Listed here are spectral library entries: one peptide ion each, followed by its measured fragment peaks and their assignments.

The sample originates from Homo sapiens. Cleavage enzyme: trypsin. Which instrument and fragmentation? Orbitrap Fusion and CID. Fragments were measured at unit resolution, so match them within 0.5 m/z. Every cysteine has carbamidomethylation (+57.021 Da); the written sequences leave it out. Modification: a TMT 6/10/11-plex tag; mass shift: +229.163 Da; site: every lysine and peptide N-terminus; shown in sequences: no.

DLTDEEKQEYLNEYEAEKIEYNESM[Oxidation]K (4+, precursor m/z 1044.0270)
645.4 3
674.2 7 (b4)
774.0 14 (b9^2+)
817.4 4
818.4 3
827.5 4
828.3 3
855.4 5
871.7 3
908.3 3
911.7 3
952.3 3
963.7 2
972.2 4
972.9 3
973.9 2
979.9 4
985.3 5
994.8 3
997.9 3
999.3 2
1001.2 3
1003.2 4
1004.4 4
1005.4 6
1008.4 4
1009.3 7
1010.2 4
1011.2 5
1012.1 4
1013.0 4
1014.5 3
1016.2 5
1017.0 3
1017.7 3
1020.4 4
1021.6 3
1022.4 6
1023.7 18
1026.1 6
1028.1 100
1029.8 6
1053.2 4
1081.1 3
1107.9 3
1115.1 3
1145.8 11 (b22^3+)
1176.6 3
1179.5 4
1180.4 3
1260.2 6
1261.0 3
1266.9 3
1277.4 4
1294.0 3
1312.6 5
1314.4 3
1315.4 4
1317.6 3
1318.5 10
1319.3 6
1334.4 4
1339.8 13
1340.8 8
Estimated confidence: 99%

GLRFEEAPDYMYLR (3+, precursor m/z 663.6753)
230.3 11
315.4 25
376.4 58
417.0 19 (b5^2+)
428.5 21
467.4 12
470.0 19
479.2 23 (y7^2+)
481.5 39 (b6^2+)
482.7 31
489.4 19
504.4 52
505.4 13
517.0 15 (b7^2+)
528.9 12
543.0 17
567.7 20
570.9 22
572.9 78
575.4 55
576.5 13
577.7 30
586.3 15
587.1 18
592.3 12
602.4 15
623.0 100 (b9^2+)
628.6 51
629.5 30
631.7 18
637.1 13
642.1 80
645.4 13
649.2 34
650.9 18
651.7 21
652.4 11
654.5 16
688.4 20
694.8 28
698.4 12
700.0 26
704.5 26 (b10^2+)
707.9 78
717.3 19 (y11^2+)
733.4 25
743.3 78
745.3 55 (y5)
746.5 16 (y5 iso1)
751.3 22
756.4 38
757.7 12
770.0 38 (b11^2+)
807.3 14
832.4 45 (b5)
846.4 20
851.4 25 (b12^2+)
855.4 36
856.4 15
880.4 18
908.3 20 (b13^2+)
916.6 93
957.1 24
1012.0 14
Estimated confidence: 99%